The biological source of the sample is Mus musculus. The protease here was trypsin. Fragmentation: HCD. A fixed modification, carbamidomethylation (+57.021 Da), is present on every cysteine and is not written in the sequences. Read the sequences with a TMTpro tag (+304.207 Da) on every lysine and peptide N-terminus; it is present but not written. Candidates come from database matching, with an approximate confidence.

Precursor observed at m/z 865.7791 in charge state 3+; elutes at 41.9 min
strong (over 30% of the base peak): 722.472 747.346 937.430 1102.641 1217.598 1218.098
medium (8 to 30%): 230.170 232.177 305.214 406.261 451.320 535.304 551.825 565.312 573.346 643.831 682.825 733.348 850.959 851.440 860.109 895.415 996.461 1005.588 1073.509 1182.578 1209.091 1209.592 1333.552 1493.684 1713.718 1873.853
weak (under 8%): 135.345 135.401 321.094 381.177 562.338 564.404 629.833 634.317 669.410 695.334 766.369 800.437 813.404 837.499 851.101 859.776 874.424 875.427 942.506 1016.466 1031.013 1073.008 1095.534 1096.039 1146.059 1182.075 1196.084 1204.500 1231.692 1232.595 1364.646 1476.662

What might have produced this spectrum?
- TECAETPRDEPPADGTLK | 0.99

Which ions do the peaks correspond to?
305.214 whole tag, 381.177 internal PPAD, 406.261 b1, 451.320 y1, 535.304 b2, 551.825 y8++, 564.404 y2, 682.825 b9++, 695.334 b3, 722.472 y4, 747.346 b10++, 766.369 b4, 800.437 y12++, 837.499 y5, 850.959 y13++, 859.776 parent-H2O+++, 860.109 parent-NH3+++, 895.415 b5, 937.430 b14++, 996.461 b6, 1005.588 y7, 1016.466 b16++, 1031.013 y16++, 1073.008 b17++, 1073.509 b17++ isotope, 1095.534 y17++, 1096.039 y17++ isotope, 1102.641 y8, 1231.692 y9, 1232.595 b8-NH3, 1364.646 b9, 1476.662 b10-NH3, 1493.684 b10, 1873.853 b14

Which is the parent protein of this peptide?
Serine/threonine-protein phosphatase 5 (Ppp5c, Q60676), residues 9 to 26.

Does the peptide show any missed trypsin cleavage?
1 left uncut: after R8.

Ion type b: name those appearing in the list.
b1, b2, b3, b4, b5, b6, b9, b10, b14, b16 and b17.

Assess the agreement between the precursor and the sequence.
The error is +0.4 ppm, given a calculated m/z of 865.7787.